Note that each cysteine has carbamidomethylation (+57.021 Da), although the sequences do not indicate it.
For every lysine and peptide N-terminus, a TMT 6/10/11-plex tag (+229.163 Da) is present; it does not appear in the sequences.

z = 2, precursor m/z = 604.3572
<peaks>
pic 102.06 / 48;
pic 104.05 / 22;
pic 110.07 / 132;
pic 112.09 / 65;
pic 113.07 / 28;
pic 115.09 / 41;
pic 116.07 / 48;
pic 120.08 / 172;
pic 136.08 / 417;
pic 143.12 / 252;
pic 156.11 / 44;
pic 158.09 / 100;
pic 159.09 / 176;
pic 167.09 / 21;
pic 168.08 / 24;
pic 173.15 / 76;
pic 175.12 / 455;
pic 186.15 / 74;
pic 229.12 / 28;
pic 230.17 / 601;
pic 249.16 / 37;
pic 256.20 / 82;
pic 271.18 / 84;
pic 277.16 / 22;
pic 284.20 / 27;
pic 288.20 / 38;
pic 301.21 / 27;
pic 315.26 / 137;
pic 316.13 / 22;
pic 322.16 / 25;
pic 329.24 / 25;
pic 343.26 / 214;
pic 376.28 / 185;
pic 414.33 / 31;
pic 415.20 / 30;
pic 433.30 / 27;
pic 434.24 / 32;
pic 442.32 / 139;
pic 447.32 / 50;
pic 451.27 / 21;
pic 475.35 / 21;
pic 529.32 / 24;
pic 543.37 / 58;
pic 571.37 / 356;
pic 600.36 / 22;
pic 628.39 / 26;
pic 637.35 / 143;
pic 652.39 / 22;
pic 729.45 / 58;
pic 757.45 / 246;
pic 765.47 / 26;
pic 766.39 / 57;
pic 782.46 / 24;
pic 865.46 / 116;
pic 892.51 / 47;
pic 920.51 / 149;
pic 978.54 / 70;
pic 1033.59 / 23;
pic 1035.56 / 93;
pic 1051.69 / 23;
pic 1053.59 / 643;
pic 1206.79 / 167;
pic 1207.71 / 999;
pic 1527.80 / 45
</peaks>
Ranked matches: {"LVEWYLR": "99%"}
Modified residues: only the fixed ones; Elemental formula: C56[13C]4H91N12[15N]O13; Share of listed intensity explained: 64%; Backbone bonds with an ion: 6 of 6; Protein's organism: Cupriavidus necator; Observed mass: 1206.700 Da; Specificity: one end was not made by the enzyme
Peak annotations: 102.06 immonium E, 112.09 immonium R-NH3, 136.08 immonium Y, 158.09 y1-NH3+, 159.09 immonium W, 175.12 y1+, 230.17 whole tag, 271.18 y2-NH3+, 288.20 y2+, 315.26 a1+, 343.26 b1+, 414.33 a2+, 415.20 VEW internal, 434.24 y3-NH3+, 442.32 b2+, 451.27 y3+, 543.37 a3+, 571.37 b3+, 637.35 y4+, 729.45 a4+, 757.45 b4+, 766.39 y5+, 865.46 y6+, 892.51 a5+, 920.51 b5+, 1033.59 b6+, 1207.71 p+

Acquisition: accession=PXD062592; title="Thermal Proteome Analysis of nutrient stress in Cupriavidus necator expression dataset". Origin (species): Cupriavidus necator H16. Sample conditions: strain: H16; material: cells. The enzyme used for digestion was trypsin. For these measurements the instrument was Q Exactive. Processing: isotope clusters collapsed and converted to charge 1; other peaks left as measured.